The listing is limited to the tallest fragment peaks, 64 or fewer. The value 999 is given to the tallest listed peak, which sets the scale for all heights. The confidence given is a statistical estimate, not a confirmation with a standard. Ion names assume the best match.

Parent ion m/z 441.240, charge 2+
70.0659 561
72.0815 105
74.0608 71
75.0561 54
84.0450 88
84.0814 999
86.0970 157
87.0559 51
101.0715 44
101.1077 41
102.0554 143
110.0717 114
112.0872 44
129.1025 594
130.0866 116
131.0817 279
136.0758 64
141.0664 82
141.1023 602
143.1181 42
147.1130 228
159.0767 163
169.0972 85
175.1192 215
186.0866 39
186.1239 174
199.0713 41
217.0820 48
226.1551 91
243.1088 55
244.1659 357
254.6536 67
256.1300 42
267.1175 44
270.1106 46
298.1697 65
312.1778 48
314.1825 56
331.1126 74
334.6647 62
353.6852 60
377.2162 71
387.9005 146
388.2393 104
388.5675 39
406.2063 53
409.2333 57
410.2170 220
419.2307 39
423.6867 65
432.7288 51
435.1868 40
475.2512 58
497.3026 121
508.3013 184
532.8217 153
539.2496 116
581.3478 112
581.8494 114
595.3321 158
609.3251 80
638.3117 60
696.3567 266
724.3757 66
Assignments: 84.0814 [imm K-NH3] | 129.1025 [y1-H2O] | 70.0659 [imm P] | 244.1659 [y2] | 696.3567 [y6] | 147.1130 [y1] | 186.1239 [b1] | 130.0866 [y1-NH3] | 226.1551 [y2-H2O] | 609.3251 [y5] | 74.0608 [imm T] | 136.0758 [imm Y] | 638.3117 [b5] | 432.7288 [p-NH3^2] | 256.1300 [b2-NH3] | 101.1077 [imm K]
Rank 1: [Carbamidomethyl]-KSYTTPK [0.60] or K[Carbamidomethyl]SYTTPK [0.30]
From protein: Ubiquitin-ribosomal protein eS31 fusion protein (RPS27A, P62979)

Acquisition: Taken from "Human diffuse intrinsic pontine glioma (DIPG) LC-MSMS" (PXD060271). The sample was taken from Homo sapiens. Sample details: material: cells; extract: anti-Flag immunoprecipitation. Proteins were cut into peptides with trypsin. Measured on Q Exactive HF (HCD).